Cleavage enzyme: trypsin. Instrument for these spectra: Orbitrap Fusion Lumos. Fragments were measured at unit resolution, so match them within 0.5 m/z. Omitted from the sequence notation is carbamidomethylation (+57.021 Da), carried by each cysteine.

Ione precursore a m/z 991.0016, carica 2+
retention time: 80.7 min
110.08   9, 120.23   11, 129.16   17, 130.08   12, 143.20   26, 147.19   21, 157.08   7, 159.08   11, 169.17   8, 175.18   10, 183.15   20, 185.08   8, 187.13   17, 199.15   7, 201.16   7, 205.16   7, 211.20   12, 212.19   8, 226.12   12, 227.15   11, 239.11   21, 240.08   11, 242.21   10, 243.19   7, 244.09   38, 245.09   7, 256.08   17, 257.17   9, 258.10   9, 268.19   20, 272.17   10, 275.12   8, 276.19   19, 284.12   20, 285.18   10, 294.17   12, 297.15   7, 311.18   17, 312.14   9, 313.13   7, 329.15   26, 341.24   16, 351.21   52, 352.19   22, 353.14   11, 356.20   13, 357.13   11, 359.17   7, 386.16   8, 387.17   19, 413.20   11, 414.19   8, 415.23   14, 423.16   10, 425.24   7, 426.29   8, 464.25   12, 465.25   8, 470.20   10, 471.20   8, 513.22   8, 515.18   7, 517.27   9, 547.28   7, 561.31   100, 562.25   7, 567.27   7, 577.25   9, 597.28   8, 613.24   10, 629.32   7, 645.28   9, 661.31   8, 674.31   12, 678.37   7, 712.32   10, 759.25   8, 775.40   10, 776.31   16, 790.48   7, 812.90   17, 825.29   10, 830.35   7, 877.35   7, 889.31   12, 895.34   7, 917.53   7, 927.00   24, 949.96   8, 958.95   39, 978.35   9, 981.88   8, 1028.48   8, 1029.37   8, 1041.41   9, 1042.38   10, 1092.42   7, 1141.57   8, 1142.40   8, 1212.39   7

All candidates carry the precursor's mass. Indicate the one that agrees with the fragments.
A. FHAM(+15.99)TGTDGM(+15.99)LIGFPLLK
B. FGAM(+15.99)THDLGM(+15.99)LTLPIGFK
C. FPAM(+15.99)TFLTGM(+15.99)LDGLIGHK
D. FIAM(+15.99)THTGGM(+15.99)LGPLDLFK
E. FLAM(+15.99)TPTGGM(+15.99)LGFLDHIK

B = FGAM(+15.99)THDLGM(+15.99)LTLPIGFK.

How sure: 99%
Fragment ions:
y1	147.19
y2	294.17
y3	351.21
y4	464.25
y5	561.31
y6	674.31
y7	775.40
y17^2	917.53
b2	205.16
b3	276.19
b4	423.16
b6	661.31
b7	776.31
b8	889.31
y1-H2O	129.16
b2-H2O	187.13
b3-H2O	258.10
prec-H2O^2	981.88
H immonium	110.08
y5+i	562.25